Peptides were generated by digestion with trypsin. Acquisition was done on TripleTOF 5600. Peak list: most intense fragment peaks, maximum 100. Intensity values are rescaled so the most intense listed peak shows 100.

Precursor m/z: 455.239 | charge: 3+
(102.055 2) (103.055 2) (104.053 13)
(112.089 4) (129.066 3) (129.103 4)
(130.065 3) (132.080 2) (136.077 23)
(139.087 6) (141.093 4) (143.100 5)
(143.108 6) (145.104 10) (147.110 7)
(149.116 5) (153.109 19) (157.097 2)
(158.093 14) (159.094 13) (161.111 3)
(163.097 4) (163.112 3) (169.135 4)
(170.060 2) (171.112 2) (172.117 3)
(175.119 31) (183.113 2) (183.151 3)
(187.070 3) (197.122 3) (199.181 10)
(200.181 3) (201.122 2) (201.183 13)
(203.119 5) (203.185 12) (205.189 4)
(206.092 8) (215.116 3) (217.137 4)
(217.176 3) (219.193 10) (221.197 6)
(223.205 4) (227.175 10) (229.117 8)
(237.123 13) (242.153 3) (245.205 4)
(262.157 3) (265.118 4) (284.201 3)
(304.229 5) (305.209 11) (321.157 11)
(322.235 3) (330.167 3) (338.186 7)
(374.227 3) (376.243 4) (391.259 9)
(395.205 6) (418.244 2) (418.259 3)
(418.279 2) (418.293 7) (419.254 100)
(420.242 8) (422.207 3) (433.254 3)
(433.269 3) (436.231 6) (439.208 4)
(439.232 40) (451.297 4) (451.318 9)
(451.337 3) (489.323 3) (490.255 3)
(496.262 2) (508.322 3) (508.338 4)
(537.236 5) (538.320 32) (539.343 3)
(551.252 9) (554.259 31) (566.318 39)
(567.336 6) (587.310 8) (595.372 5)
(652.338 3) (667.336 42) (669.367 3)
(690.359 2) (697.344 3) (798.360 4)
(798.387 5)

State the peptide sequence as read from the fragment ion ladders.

Converting the precursor at m/z 455.239 (3+) to neutral mass gives 1362.695 Da.

y series | from C-terminus | start H2O + H+ (19.018):
y1 175.119: +156.101 = R
y2 338.186: +163.067 = Y
y3 439.232: +101.046 = T
y4 554.259: +115.027 = D
y5 667.336: +113.077 = L/I
y6 798.387: +131.051 = M
Subtract the last y ion from the whole peptide (MH+): 565.32 = a gap, perhaps F + N, after taking off the terminal +304.21

b-ion ladder, read starting at the N-terminus, from a single proton (1.007):
b1 419.254: +418.247 = N with the terminal +304.21
b2 566.318: +147.064 = F

Peptide match (+304.21)-NFMIDTYR; calc. mass 1362.691 Da. The ladders do not distinguish L from I.

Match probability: 0.90
Matched peaks:
104.053: Imm-M
112.089: Imm-R-NH3
136.077: Imm-Y
158.093: y1-NH3
175.119: y1
201.122: int ID-CO
229.117: int ID
237.123: int TY-CO
265.118: int TY
321.157: y2-NH3
330.167: int IDT
338.186: y2
391.259: a1
419.254: b1
422.207: y3-NH3
439.232: y3
537.236: y4-NH3
538.320: a2
554.259: y4
566.318: b2
667.336: y5
669.367: a3
798.387: y6